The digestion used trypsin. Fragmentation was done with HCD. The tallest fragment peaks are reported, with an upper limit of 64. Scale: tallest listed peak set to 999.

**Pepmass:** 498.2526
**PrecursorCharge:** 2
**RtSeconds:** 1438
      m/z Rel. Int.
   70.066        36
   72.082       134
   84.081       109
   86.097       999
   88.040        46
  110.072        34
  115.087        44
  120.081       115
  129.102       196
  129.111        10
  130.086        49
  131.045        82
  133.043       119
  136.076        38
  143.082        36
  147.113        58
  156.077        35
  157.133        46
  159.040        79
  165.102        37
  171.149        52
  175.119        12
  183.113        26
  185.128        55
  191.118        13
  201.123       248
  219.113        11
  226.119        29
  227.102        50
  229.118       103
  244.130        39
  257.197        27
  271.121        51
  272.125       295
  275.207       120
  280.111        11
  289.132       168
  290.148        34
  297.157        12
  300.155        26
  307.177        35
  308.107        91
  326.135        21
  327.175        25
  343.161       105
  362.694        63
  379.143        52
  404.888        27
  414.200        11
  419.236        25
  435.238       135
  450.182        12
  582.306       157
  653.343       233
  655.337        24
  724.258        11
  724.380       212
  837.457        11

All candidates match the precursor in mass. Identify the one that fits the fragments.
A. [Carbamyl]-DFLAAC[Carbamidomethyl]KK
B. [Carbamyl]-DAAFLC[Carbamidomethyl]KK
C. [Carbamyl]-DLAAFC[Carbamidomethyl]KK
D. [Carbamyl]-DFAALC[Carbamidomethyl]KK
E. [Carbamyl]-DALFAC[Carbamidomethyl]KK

C, which is [Carbamyl]-DLAAFC[Carbamidomethyl]KK. Number of matched b and y ions: 6 for A, 6 for B, 14 for C, 6 for D and 9 for E.

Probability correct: 0.99
Peak identities:
84.081 → imm(K-NH3)
86.097 → imm(L/I)
88.040 → imm(D)
115.087 → int. AA-CO
120.081 → imm(F)
129.102 → y1-H2O
130.086 → y1-NH3
131.045 → a1
133.043 → imm(C(cam))
143.082 → int. AA
147.113 → y1
157.133 → int. LA-CO
159.040 → b1
185.128 → int. LA
191.118 → int. AF-CO
219.113 → int. AF
244.130 → a2
257.197 → y2-H2O
272.125 → b2
275.207 → y2
280.111 → int. FC[Carbamidomethyl]-CO
289.132 → int. C[Carbamidomethyl]K
290.148 → int. AAF
308.107 → int. FC[Carbamidomethyl]
327.175 → y5²⁺
343.161 → b3
362.694 → y6²⁺
379.143 → int. AFC[Carbamidomethyl]
414.200 → b4
419.236 → y7²⁺
435.238 → y3
450.182 → int. AAFC[Carbamidomethyl]
582.306 → y4
653.343 → y5
724.380 → y6
837.457 → y7